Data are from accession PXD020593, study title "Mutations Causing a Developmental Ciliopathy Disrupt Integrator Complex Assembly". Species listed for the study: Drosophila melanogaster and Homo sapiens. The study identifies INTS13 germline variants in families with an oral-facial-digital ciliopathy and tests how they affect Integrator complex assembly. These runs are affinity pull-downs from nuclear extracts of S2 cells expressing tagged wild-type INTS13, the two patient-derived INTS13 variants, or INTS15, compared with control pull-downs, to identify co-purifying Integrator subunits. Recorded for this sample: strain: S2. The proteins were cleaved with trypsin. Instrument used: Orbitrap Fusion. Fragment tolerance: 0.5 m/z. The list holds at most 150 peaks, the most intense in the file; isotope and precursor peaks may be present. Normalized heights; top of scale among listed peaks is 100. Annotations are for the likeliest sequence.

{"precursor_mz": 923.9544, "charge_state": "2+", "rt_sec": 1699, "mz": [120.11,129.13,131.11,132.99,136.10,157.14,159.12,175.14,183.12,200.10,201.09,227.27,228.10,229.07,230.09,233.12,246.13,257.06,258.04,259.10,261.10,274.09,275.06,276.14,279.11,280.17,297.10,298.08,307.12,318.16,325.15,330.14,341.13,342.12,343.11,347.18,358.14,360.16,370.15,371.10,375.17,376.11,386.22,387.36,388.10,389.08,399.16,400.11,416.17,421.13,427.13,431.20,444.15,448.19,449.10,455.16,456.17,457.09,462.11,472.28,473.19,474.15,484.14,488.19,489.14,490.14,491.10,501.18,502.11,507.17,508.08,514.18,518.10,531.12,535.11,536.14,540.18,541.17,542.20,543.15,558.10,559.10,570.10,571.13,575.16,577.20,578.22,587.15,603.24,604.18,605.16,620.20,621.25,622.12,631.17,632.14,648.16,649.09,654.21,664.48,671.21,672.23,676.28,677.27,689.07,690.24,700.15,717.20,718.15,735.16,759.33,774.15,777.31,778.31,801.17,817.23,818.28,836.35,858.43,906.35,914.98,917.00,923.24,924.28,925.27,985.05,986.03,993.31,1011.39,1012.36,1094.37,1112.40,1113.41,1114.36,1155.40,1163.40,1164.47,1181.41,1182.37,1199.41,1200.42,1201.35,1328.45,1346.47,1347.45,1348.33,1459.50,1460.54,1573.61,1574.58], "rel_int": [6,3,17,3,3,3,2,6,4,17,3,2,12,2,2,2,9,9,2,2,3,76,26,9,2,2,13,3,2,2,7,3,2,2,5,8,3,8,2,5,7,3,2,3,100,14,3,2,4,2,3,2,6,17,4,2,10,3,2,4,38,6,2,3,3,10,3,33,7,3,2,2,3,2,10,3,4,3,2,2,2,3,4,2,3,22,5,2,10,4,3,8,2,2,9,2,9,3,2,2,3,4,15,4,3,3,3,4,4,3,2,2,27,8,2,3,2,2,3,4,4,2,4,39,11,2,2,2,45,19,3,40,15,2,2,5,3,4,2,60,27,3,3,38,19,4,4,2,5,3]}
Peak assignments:
y1 +R 175.14
y3 +AT 347.18
y4 +T 448.19
y5 +E 577.20
y6 +V 676.28
y7 +T 777.31
y9 +SF 1011.39
y10 +T 1112.40
y11 +S 1199.41
y12 +F 1346.47
y14 +NI 1573.61
b2 +LC(cam) 274.09
b3 +N 388.10
b4 +I 501.18
b5 +F 648.16
b6 +S 735.16
b7 +T 836.35
y3-NH3 330.14
y10-H2O 1094.37
y11-H2O 1181.41
b3-H2O 370.15
b3-NH3 371.10
b4-NH3 484.14
b5-NH3 631.17
b6-H2O 717.20
b6-NH3 718.15
a2 246.13
a3 360.16
a4 473.19
a5 620.20
imm(F) 120.11
b3+i 389.08
y4+i 449.10
b4+i 502.11
y5+i 578.22
b5-NH3+i 632.14
b5+i 649.09
y6+i 677.27
y7+i 778.31
y9+i 1012.36
y10+i 1113.41
y11-H2O+i 1182.37
y11+i 1200.42
y12+i 1347.45
y14+i 1574.58
Ranked matches:
#1 LC(cam)NIFSTSFTVETATR: near certain
PTMs: carbamidomethylation on C2
Monoisotopic mass: 1845.8931 Da
Precursor error: +0.6 ppm
Share of listed intensity explained: 62%
Bonds covered: 12 of 15
Source protein: DNA topoisomerase 2 (Top2, P15348)
Organism: Drosophila melanogaster
Observed mass: 1845.894 Da